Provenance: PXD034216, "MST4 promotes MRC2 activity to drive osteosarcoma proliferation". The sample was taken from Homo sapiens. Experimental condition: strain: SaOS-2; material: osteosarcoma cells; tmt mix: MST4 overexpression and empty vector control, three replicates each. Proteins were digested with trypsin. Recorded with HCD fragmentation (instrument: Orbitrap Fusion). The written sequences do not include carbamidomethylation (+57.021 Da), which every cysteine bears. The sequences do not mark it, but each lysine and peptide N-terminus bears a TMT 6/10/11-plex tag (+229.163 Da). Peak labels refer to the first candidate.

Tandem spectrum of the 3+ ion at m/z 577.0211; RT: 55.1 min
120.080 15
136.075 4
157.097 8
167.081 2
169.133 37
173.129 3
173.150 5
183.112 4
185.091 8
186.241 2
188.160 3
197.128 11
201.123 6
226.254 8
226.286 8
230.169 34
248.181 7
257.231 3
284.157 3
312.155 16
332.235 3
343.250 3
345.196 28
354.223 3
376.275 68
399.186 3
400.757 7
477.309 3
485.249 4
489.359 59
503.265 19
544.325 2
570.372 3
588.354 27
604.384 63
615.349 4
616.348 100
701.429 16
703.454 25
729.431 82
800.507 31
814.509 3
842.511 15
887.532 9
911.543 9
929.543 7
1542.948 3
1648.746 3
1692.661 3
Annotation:
- y1 +K, 376.28
- y2 +I, 489.36
- y3 +D, 604.38
- y4 +V, 703.45
- y5 +P, 800.51
- y5^2, 400.76
- y6 +S, 887.53
- b1 +N(deam), 345.20
- b3 +GT, 503.27
- b4 +L, 616.35
- b5 +I, 729.43
- b6 +L, 842.51
- b7 +S, 929.54
- b3-H2O, 485.25
- b7-H2O, 911.54
- a4, 588.35
- SP-CO internal, 157.10
- SP-H2O internal, 167.08
- PV-CO internal, 169.13
- LS-CO internal, 173.13
- LS-H2O internal, 183.11
- SP internal, 185.09
- PV internal, 197.13
- LS internal, 201.12
- SPV internal, 284.16
- PVD internal, 312.16
- SPVD internal, 399.19
- tag ion, 230.17
Candidate peptides:
  N(deam)GTLILSPVDIK | 99%
Molecular formula: C73[13C]8H139N15[15N]2O23
Calculated monoisotopic mass: 1728.0439 Da
Explained intensity: 87%
From protein: 40S small subunit processome assembly factor 1 (FSAF1, Q8NDD1)
Residues: 273-284
Organism: Homo sapiens
Measured neutral mass: 1728.041 Da
Residues the ladder does not order: G2-T3